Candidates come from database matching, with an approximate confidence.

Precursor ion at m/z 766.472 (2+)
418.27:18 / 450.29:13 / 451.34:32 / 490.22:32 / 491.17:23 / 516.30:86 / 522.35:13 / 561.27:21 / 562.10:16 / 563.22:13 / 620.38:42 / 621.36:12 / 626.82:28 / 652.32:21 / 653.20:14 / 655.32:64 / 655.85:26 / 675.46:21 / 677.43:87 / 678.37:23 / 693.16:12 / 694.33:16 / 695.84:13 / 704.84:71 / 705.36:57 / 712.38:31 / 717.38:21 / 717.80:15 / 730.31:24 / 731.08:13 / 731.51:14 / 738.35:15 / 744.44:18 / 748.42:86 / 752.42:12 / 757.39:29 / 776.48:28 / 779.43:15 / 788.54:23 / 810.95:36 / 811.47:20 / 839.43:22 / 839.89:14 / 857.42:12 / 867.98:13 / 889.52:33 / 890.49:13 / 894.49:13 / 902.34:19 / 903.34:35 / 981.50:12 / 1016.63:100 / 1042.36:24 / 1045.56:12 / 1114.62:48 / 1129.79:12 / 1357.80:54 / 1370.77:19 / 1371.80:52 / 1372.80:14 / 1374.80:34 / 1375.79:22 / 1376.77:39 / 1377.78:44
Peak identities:
y4	516.30
y6	744.44
y7	857.42
y10	1114.62
b1	418.27
b4	675.46
b5	788.54
b7	1016.63
b8	1129.79
b10	1357.80
y7-H2O	839.43
precursor-H2O 2+	757.39
Proposed peptide: [TMTpro]-LGSLLLDLLDR
Confidence: firm
Modifications: a TMTpro tag on the N-terminus; Calculated mass: 1530.9306 Da; Cleavages seen: 6 of 10; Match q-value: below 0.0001; Source protein: NACHT N-terminal Helical domain-containing protein (KY5_0280, A0A291Q1D3); Position in protein: 967-977; Precursor neutral mass: 1530.929 Da; Order taken from the database: G2-L4, L6-D7, L9-D10

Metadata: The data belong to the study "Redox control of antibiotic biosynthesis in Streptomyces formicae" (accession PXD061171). Sample origin: Streptomyces formicae. Experimental condition: material: whole-cell biomass; medium: SFM agar; time: 5 days growth. Enzyme: trypsin. These are CID spectra acquired on Orbitrap Eclipse. The fragment scans are low resolution (about ±0.5 m/z).